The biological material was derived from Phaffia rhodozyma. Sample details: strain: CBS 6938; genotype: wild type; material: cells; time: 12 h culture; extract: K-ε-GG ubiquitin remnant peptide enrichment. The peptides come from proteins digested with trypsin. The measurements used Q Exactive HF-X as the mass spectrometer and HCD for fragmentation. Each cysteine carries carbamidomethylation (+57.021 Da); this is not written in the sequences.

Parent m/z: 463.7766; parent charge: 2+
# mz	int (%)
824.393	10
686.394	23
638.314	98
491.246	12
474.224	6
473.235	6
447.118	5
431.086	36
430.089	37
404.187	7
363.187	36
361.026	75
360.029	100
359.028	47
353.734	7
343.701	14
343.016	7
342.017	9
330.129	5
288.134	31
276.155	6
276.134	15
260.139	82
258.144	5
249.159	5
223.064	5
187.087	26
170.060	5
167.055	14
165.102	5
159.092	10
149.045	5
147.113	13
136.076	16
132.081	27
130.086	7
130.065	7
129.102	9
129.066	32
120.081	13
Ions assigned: y1-H2O (129.102), y1-NH3 (130.086), imm(Y) (136.076), y1 (147.113), y6^2+ (353.734)
Putative peptide: YGPVLHIK (90%)
Modified residues: none; Theoretical neutral mass: 925.5385 Da; Mass error: +0.1 ppm; From protein: Transcriptional coactivator CAPER (RRM superfamily) (A0A0F7SRX8); Residues: 627-634; Precursor neutral mass: 925.539 Da
Apparently also in the isolation window: TWFQSEK, 2+, precursor 463.22. Ions: y2 (276.155), b2 (288.134), y3 (363.187), y4 (491.246), y5 (638.314), y6 (824.393)